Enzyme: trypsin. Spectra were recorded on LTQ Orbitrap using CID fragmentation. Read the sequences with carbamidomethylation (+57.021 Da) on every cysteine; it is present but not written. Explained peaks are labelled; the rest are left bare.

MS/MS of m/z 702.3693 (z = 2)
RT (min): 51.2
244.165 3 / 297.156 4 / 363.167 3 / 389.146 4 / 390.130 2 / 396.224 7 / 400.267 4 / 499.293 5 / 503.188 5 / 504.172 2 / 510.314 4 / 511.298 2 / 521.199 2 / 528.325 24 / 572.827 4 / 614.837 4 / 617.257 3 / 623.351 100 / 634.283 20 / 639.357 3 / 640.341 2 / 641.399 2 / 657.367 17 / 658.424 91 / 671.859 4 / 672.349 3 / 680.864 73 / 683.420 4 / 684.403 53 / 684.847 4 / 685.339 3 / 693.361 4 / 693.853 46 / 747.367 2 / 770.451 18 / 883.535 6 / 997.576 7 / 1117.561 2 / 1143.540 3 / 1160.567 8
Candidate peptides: no reliable match